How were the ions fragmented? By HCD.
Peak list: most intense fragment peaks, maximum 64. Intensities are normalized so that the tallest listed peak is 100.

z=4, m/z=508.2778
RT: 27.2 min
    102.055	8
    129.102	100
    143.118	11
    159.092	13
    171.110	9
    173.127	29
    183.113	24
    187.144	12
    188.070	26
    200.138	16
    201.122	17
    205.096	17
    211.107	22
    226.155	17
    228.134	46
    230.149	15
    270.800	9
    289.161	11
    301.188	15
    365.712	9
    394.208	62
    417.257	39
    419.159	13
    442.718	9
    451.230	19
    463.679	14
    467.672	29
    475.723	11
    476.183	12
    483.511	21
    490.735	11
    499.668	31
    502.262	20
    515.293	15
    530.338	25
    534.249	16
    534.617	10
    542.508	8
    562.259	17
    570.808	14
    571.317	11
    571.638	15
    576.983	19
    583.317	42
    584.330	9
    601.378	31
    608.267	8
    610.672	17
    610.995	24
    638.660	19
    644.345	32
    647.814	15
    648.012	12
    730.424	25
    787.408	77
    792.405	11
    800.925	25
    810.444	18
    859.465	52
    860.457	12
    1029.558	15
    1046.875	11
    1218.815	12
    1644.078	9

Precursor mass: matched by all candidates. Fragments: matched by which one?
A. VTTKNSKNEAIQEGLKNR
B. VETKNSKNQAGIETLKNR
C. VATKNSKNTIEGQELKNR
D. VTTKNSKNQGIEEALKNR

VTTKNSKNQGIEEALKNR, option D.

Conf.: almost certain, 99%
Fragment ions: 102.055 imm(E), 173.127 a2, 183.113 b2-H2O, 201.122 b2, 289.161 y2, 301.188 y5++, 365.712 y6++, 417.257 y3, 483.511 y17++++, 515.293 y9++, 530.338 y4, 570.808 y10-NH3++, 576.983 y15+++, 601.378 y5, 610.672 y16+++, 644.345 y17+++, 730.424 y6, 792.405 y14-NH3++, 800.925 y14++, 859.465 y7, 1029.558 y9